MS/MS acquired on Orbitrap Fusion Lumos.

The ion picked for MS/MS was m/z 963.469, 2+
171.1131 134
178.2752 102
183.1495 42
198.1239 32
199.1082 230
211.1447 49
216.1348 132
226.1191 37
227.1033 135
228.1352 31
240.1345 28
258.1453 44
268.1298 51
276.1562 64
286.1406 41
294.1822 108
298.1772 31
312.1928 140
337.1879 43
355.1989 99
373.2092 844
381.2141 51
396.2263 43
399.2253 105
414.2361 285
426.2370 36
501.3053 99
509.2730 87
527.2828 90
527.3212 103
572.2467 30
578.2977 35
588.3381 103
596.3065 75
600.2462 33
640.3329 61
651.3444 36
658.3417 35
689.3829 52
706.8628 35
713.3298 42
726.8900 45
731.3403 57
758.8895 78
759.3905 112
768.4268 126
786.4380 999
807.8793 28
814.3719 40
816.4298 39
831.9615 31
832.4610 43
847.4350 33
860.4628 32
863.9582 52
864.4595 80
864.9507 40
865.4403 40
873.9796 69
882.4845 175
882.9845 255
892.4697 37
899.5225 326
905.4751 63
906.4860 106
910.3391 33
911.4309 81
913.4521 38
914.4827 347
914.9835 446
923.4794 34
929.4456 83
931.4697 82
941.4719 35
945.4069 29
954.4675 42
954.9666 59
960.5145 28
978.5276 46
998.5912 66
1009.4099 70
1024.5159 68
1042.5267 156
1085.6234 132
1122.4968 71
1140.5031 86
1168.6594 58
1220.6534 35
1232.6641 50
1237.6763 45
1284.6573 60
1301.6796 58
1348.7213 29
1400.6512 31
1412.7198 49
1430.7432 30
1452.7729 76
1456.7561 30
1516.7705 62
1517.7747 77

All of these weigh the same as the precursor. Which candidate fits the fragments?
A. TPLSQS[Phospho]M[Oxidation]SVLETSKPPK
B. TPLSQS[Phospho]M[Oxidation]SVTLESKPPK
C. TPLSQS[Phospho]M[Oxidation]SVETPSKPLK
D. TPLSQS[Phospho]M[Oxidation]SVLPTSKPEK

Answer: D
Matched b and y ion counts: 11 for A, 9 for B, 9 for C and 16 for D.

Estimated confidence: 99%
Labelled peaks: a2 at 171.1131, internal PL-CO at 183.1495, internal SK-H2O at 198.1239, b2 at 199.1082, internal PL at 211.1447, internal SK at 216.1348, internal PE at 227.1033, y2-H2O at 258.1453, internal PTS-H2O at 268.1298, y2 at 276.1562, internal PTS at 286.1406, b3-H2O at 294.1822, internal PLS at 298.1772, b3 at 312.1928, y3-H2O at 355.1989, y3 at 373.2092, b4-H2O at 381.2141, b4 at 399.2253, internal PTSK at 414.2361, internal PLSQ at 426.2370, y4 at 501.3053, b5-H2O at 509.2730, b5 at 527.2828, y5 at 588.3381, b6-H3PO4 at 596.3065, internal PTSKPE at 640.3329, y12-H3PO4 2+ at 651.3444, y6 at 689.3829, y14-H3PO4 2+ at 758.8895, y14-H3PO4 2+ 13C at 759.3905, y7-H2O at 768.4268, y7 at 786.4380, y14 2+ at 807.8793, y16-H3PO4 2+ at 863.9582, y16-H3PO4 2+ 13C at 864.4595, y16-H3PO4 2+ 13C2 at 864.9507, y16-H3PO4 2+ 13C3 at 865.4403, y8 at 899.5225, b8-H2O at 910.3391, precursor-H3PO4 2+ at 914.4827, precursor-H3PO4 2+ 13C at 914.9835, b9-H3PO4 at 929.4456, precursor-CH4SO 2+ at 931.4697, precursor-H2O 2+ at 954.4675, precursor-NH3 2+ at 954.9666, y9 at 998.5912, b9-H2O at 1009.4099, b10-H3PO4 at 1042.5267, y10 at 1085.6234, b10-H2O at 1122.4968, b10 at 1140.5031, y11-CH4SO at 1168.6594, y11 at 1232.6641, y12-H3PO4 at 1301.6796, y14-H3PO4 at 1516.7705, y14-H3PO4 13C at 1517.7747